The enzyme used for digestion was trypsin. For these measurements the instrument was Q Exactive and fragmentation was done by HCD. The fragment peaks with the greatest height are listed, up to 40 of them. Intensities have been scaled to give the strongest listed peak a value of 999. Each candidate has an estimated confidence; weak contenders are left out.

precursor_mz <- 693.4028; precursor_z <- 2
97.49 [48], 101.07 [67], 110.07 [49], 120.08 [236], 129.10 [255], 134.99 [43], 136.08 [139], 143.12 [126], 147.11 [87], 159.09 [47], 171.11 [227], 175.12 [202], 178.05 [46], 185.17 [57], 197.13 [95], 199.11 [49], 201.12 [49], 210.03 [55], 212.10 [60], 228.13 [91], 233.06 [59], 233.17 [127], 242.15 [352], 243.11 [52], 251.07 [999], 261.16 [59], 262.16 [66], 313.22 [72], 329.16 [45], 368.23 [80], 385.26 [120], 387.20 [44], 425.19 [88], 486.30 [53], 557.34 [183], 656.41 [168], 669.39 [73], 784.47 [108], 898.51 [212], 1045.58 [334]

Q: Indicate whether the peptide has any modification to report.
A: No, nothing to report.

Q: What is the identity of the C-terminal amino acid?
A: The residue is arginine (R).

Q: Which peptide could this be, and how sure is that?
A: LGAVFNQVATPLR
Probability: 99%

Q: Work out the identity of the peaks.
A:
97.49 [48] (unknown), 101.07 [67] (imm(Q)), 110.07 [49] (unknown), 120.08 [236] (imm(F)), 129.10 [255] (unknown), 134.99 [43] (unknown), 136.08 [139] (unknown), 143.12 [126] (a2), 147.11 [87] (unknown), 159.09 [47] (unknown), 171.11 [227] (b2), 175.12 [202] (y1), 178.05 [46] (unknown), 185.17 [57] (unknown), 197.13 [95] (unknown), 199.11 [49] (internal TP), 201.12 [49] (unknown), 210.03 [55] (unknown), 212.10 [60] (unknown), 228.13 [91] (internal QV), 233.06 [59] (unknown), 233.17 [127] (unknown), 242.15 [352] (b3), 243.11 [52] (internal NQ), 251.07 [999] (unknown), 261.16 [59] (unknown), 262.16 [66] (unknown), 313.22 [72] (unknown), 329.16 [45] (unknown), 368.23 [80] (y3-NH3), 385.26 [120] (y3), 387.20 [44] (unknown), 425.19 [88] (unknown), 486.30 [53] (y4), 557.34 [183] (y5), 656.41 [168] (y6), 669.39 [73] (unknown), 784.47 [108] (y7), 898.51 [212] (y8), 1045.58 [334] (y9)

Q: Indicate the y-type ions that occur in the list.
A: y1, y3, y4, y5, y6, y7, y8 and y9.

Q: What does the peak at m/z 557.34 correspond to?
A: The peak at m/z 557.34 is y5: the last 5 residues (ATPLR), charge 1+.